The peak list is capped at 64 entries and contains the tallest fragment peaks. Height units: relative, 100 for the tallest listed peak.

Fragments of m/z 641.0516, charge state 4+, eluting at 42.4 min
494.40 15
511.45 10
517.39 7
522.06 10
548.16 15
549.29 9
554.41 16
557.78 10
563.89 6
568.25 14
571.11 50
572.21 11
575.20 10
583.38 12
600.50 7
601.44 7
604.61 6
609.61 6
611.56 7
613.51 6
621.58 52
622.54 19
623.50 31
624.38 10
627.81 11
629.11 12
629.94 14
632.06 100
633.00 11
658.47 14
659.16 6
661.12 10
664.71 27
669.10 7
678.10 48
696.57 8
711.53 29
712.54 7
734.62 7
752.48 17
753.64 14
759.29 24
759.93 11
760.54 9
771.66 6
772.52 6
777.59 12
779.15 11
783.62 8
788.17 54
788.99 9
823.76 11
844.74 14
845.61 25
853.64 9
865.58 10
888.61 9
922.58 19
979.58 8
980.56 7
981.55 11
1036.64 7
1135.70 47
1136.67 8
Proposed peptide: VDQDLSSGNAGYLTGASHEDLQAGR (0.90)
Modified residues: none; Chemical formula: C105H165N33O42; Theoretical neutral mass: 2560.1790 Da; Explained intensity: 29%; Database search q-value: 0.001; Measured neutral mass: 2560.177 Da
Marked peaks:
659.16: y(6)
788.17: y(7)
621.58: y(12)(2+)
678.10: y(13)(2+)
759.29: y(14)(2+)
823.76: y(16)(2+)
571.11: b(5)
711.53: b(14)(2+)
572.21: b(5) iso1
788.99: y(7) iso1

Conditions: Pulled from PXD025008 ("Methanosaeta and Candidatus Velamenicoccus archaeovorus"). Protease used: trypsin. Peptides were fragmented with CID and the spectra were recorded on LTQ Orbitrap Velos. Expect fragment mass errors of up to 0.5 m/z.